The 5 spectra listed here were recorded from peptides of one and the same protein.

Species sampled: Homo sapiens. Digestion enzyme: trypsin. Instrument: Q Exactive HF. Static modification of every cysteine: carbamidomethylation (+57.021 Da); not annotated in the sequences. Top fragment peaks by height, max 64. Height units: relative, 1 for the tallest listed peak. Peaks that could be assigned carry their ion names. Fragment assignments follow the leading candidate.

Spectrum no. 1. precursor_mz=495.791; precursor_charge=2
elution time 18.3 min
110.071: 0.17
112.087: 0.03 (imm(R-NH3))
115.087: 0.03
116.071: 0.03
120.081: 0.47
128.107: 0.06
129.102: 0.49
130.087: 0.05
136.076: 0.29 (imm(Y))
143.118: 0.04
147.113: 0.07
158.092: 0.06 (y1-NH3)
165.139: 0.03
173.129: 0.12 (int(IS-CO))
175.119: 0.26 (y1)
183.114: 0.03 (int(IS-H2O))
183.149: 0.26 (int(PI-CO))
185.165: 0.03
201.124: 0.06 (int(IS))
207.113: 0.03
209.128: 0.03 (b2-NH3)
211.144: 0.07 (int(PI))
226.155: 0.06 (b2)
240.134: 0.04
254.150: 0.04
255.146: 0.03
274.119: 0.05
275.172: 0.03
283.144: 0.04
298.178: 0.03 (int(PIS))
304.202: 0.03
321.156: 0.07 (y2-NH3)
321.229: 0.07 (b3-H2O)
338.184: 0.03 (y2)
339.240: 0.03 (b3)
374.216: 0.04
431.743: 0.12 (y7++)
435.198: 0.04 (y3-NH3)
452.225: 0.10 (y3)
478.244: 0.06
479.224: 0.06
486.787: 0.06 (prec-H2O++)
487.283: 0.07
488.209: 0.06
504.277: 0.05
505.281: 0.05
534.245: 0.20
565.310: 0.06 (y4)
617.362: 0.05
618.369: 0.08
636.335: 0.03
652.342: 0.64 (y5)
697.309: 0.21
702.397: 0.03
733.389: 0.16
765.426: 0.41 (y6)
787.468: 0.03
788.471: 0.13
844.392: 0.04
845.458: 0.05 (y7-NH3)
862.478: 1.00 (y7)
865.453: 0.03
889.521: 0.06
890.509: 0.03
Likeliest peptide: KPISINYR
Estimated confidence: 99%

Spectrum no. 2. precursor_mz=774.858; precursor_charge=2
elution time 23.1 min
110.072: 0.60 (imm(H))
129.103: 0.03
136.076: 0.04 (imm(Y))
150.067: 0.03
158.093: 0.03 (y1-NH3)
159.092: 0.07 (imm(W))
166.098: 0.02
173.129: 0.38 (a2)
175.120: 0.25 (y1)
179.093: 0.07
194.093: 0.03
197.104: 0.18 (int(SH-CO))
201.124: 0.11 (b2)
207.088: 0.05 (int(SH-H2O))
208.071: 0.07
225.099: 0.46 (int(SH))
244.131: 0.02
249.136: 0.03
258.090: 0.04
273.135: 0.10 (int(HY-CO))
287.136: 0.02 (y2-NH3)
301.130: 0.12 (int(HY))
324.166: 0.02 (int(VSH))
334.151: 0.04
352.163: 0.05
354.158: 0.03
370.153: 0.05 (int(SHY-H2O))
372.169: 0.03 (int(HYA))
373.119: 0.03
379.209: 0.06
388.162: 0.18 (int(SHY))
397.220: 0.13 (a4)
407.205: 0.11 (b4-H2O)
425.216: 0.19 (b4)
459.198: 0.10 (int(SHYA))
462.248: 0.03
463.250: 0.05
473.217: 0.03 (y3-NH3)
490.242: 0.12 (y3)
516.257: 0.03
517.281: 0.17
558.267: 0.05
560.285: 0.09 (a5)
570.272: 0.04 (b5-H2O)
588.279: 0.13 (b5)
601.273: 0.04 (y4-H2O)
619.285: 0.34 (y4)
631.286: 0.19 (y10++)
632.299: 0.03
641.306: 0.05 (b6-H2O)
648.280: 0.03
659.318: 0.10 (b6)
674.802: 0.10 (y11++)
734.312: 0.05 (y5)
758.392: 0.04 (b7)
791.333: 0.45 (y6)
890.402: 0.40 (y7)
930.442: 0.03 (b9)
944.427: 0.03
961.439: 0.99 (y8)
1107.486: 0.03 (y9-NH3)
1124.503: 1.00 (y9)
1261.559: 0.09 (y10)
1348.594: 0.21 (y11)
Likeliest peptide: TVSHYAVGDEWER
Estimated confidence: 99%

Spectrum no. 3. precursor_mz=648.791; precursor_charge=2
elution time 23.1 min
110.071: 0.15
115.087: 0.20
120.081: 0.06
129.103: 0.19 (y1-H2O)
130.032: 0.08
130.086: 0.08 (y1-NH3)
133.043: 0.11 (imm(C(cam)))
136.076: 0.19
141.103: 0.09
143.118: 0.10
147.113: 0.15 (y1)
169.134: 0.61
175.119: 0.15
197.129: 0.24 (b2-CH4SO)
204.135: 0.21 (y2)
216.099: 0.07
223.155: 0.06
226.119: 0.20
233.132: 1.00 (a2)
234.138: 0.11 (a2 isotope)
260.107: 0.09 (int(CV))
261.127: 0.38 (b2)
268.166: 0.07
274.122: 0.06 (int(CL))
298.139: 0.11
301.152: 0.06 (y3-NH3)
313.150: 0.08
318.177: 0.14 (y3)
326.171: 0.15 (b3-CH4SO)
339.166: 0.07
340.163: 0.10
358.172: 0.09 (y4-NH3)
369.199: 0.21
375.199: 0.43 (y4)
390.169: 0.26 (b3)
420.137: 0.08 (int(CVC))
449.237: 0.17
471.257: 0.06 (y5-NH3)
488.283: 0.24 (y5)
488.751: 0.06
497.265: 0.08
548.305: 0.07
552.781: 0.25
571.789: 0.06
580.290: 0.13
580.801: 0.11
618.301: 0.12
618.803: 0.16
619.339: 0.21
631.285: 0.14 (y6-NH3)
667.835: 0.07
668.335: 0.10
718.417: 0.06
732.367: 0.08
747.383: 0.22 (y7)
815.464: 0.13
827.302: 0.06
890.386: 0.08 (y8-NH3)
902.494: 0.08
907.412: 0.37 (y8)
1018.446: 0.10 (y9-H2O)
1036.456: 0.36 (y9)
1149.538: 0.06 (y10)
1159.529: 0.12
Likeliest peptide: M[Oxidation]LECVCLGNGK
Estimated confidence: 99%

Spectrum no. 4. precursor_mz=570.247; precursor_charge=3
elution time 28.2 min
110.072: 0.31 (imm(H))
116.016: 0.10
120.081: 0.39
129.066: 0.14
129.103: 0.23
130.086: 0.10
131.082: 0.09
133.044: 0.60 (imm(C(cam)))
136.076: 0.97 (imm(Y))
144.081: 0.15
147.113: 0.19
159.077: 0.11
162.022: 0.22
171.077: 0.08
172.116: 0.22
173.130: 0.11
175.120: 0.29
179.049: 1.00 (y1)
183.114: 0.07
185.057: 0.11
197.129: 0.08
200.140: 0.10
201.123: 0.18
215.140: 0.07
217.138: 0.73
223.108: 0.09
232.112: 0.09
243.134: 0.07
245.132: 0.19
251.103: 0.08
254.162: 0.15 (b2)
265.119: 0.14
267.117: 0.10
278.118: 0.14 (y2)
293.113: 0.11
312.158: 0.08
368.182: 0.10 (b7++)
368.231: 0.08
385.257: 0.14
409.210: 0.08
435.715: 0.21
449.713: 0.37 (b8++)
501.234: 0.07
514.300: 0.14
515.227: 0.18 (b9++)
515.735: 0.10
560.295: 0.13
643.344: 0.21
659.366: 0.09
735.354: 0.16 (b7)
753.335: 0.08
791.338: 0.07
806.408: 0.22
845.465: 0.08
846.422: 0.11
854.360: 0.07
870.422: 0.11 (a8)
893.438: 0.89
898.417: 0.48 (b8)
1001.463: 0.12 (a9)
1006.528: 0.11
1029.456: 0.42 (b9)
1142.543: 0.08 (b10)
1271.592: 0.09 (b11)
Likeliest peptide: RPHETGGYMLECVC
Estimated confidence: 99%

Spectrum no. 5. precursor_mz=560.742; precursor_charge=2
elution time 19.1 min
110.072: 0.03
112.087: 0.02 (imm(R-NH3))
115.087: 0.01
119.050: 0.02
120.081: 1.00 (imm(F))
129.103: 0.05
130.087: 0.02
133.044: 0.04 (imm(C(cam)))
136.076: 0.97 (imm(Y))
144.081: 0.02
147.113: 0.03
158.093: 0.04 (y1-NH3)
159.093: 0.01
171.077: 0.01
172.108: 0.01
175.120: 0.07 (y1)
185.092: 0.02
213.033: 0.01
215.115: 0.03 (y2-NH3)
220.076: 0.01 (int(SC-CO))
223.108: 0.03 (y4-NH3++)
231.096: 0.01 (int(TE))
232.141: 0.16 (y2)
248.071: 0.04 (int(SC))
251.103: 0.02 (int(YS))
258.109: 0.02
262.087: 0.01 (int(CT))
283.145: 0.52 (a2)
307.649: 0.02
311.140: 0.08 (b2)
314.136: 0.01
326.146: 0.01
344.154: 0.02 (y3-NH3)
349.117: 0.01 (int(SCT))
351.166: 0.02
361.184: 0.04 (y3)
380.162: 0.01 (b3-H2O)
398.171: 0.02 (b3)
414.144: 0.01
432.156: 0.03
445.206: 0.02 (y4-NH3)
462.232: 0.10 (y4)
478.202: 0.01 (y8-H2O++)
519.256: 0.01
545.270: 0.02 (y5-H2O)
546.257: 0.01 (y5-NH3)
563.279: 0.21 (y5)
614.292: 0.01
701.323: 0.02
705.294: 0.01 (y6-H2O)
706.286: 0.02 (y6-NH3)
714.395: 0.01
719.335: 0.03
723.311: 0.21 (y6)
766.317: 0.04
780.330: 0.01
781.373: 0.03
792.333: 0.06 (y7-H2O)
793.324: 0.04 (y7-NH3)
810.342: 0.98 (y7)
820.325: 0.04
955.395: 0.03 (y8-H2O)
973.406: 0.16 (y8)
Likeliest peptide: FYSCTTEGR
Estimated confidence: 99%

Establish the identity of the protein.
Fibronectin (FN1, P02751).